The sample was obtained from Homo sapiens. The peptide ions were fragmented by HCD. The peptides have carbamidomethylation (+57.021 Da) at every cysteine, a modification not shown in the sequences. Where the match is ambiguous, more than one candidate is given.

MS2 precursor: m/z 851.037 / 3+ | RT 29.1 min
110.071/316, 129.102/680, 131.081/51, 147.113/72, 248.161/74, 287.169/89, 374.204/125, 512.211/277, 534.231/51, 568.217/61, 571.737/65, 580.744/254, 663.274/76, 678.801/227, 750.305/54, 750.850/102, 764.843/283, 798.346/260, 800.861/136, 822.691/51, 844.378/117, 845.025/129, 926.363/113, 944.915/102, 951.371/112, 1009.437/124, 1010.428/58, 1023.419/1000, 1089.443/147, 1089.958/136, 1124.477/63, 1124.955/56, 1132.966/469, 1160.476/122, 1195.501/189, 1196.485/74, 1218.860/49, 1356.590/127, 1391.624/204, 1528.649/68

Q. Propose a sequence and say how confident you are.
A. SAKSCESNSPFPVHPGTAECCTK
ID confidence: very high
Alternatives: nothing close

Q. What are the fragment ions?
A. 147.113 y1, 248.161 y2, 568.217 y4, 926.363 y8, 1023.419 y9, 512.211 y9++, 1160.476 y10, 580.744 y10++, 1356.590 y12, 678.801 y12++, 800.861 y14++, 844.378 y15++, 944.915 y17++, 1009.437 y18++, 1089.443 y19++, 1132.966 y20++, 798.346 y21+++, 287.169 b3, 374.204 b4, 534.231 b5, 663.274 b6, 750.305 b7, 951.371 b9, 1195.501 b11, 1391.624 b13, 764.843 b14++, 129.102 y1-H2O, 571.737 y10-H2O++, 131.081 a2, 845.025 precursor-H2O+++, 110.071 imm H